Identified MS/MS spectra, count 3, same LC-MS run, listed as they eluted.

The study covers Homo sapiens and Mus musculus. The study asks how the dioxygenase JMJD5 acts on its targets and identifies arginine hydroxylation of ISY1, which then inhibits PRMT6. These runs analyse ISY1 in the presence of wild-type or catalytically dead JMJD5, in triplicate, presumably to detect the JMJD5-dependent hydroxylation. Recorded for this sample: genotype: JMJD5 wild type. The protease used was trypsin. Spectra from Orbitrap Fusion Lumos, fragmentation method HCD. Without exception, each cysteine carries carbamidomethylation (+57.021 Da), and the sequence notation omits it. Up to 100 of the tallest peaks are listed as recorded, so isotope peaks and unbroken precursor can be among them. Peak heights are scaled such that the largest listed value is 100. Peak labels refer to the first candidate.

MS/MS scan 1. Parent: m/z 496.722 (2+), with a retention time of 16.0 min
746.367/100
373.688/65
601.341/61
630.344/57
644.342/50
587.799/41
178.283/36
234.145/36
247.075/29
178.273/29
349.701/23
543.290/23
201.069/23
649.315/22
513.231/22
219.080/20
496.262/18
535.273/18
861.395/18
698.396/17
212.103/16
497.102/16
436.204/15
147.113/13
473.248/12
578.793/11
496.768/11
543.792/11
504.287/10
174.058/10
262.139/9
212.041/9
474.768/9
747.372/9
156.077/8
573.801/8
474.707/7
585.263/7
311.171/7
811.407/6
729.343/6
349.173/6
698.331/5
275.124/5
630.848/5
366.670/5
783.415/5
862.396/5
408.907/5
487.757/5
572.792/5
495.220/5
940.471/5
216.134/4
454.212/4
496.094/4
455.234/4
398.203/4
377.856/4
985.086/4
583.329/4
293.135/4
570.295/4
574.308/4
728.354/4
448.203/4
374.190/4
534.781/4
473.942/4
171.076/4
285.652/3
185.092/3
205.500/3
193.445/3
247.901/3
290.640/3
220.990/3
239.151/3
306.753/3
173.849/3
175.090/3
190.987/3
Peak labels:
147.113,y1
216.134,y2-H2O
219.080,a2
234.145,y2
247.075,b2
311.171,internal PNV
349.173,y3
373.688,y7²⁺
374.190,y7²⁺ M+1
398.203,internal PNVS
436.204,y4
513.231,internal PNVSD
535.273,y5
649.315,y6
728.354,y7-H2O
729.343,y7-NH3
746.367,y7
747.372,y7 M+1
861.395,y8
862.396,y8 M+1
What it could be:
1. MDPNVSDSK (0.99)
Modified residues: none
Monoisotopic mass: 991.4281 Da
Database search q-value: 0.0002
Residues whose order the peaks leave open: none

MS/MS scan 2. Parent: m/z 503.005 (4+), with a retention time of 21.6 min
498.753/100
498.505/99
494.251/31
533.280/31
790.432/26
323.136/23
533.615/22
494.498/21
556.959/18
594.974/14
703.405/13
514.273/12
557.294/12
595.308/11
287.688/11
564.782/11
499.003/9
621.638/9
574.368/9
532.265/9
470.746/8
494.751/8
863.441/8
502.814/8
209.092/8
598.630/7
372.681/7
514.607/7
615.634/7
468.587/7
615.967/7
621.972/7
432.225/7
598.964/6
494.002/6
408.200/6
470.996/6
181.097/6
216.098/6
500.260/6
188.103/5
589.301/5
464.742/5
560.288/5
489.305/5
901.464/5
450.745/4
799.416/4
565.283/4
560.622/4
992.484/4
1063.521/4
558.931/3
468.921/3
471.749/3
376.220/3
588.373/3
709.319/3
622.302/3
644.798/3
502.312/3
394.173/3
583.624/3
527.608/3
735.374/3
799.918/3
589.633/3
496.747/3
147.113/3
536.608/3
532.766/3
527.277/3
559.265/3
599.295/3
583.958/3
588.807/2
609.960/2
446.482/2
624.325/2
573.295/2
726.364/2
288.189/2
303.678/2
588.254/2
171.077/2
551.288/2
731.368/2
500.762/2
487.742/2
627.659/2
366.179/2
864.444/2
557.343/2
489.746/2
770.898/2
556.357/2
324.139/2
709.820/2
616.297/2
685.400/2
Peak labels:
147.113,y1
209.092,b2-H2O
287.688,y5²⁺
288.189,y5²⁺ M+1
323.136,b3-H2O
324.139,b3-H2O M+1
372.681,b7-H2O²⁺
394.173,b4-H2O
408.200,b8-H2O²⁺
432.225,y7²⁺
446.482,y16⁴⁺
464.742,b9-H2O²⁺
468.587,y12³⁺
468.921,y12³⁺ M+1
470.746,y17⁴⁺
470.996,y17⁴⁺ M+1
487.742,y8-H2O²⁺
496.747,y8²⁺
498.505,parent-H2O⁴⁺
498.753,parent-NH3⁴⁺
499.003,parent-NH3⁴⁺ M+1
500.260,b10-H2O²⁺
500.762,b10-H2O²⁺ M+1
514.273,y13³⁺
514.607,y13³⁺ M+1
532.265,y9²⁺
532.766,y9²⁺ M+1
533.280,y14³⁺
533.615,y14³⁺ M+1
556.357,y5-H2O
556.959,y15³⁺
557.294,y15³⁺ M+1
557.343,y5-NH3
564.782,b11-H2O²⁺
565.283,b11-H2O²⁺ M+1
574.368,y5
588.254,b6-H2O
588.807,y10²⁺
594.974,y16³⁺
595.308,y16³⁺ M+1
621.638,b17³⁺
621.972,b17³⁺ M+1
622.302,b17³⁺ M+2
624.325,y11²⁺
644.798,b12-H2O²⁺
685.400,y6-H2O
703.405,y6
709.319,b13-H2O²⁺
709.820,b13-H2O²⁺ M+1
799.416,y14²⁺
799.918,y14²⁺ M+1
863.441,y7
864.444,y7 M+1
992.484,y8
1063.521,y9
What it could be:
1. EPNAGHRAIAECETRLGK (0.99)
Modified residues: only the fixed ones
Monoisotopic mass: 2007.9909 Da
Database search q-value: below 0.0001
Protein match: NAD-dependent protein deacylase sirtuin-5, mitochondrial (SIRT5, Q9NXA8)
Residues whose order the peaks leave open: T14-G17

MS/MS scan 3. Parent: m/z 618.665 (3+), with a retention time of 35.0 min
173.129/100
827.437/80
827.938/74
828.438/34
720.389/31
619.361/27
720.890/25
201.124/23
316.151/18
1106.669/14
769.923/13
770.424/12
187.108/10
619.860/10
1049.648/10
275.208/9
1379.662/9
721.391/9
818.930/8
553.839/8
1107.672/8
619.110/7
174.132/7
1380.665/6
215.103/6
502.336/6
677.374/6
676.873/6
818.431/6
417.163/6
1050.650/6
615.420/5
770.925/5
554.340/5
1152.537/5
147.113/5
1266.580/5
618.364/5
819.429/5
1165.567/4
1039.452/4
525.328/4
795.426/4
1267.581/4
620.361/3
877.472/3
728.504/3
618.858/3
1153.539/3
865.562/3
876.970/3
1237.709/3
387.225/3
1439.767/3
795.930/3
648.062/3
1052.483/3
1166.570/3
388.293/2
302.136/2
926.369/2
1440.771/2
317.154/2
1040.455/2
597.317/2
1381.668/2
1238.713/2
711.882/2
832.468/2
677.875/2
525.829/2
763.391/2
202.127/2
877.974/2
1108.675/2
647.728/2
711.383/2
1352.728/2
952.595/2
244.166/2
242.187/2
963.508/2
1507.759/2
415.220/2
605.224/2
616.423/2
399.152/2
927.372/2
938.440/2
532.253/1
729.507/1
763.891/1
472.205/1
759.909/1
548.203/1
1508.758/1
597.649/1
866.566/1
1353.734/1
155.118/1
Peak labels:
147.113,y1
173.129,a2
174.132,a2 M+1
187.108,internal VS
201.124,b2
202.127,b2 M+1
215.103,internal VD
242.187,internal IK
275.208,y2
302.136,internal DVS
316.151,b3
317.154,b3 M+1
387.225,a4
388.293,y3
415.220,b4
417.163,internal DVSD
502.336,y4
525.328,y9²⁺
525.829,y9²⁺ M+1
553.839,y10²⁺
554.340,y10²⁺ M+1
615.420,y5
616.423,y5 M+1
676.873,y12²⁺
677.374,y12²⁺ M+1
677.875,y12²⁺ M+2
711.383,y13-H2O²⁺
711.882,y13-NH3²⁺
720.389,y13²⁺
720.890,y13²⁺ M+1
721.391,y13²⁺ M+2
728.504,y6
729.507,y6 M+1
769.923,y14²⁺
770.424,y14²⁺ M+1
770.925,y14²⁺ M+2
818.431,y15-H2O²⁺
818.930,y15-NH3²⁺
819.429,y15-NH3²⁺ M+1
827.437,y15²⁺
827.938,y15²⁺ M+1
828.438,y15²⁺ M+2
865.562,y7
866.566,y7 M+1
876.970,y16²⁺
877.472,y16²⁺ M+1
877.974,y16²⁺ M+2
952.595,y8
1049.648,y9
1050.650,y9 M+1
1106.669,y10
1107.672,y10 M+1
1108.675,y10 M+2
1237.709,y11
1238.713,y11 M+1
1352.728,y12
1353.734,y12 M+1
1439.767,y13
1440.771,y13 M+1
What it could be:
1. TVDVSDMGPSHIINIKK (0.99)
Modified residues: none
Monoisotopic mass: 1852.9717 Da
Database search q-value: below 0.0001
Protein match: DNA-directed RNA polymerase III subunit RPC4 (POLR3D, P05423)
Residues whose order the peaks leave open: none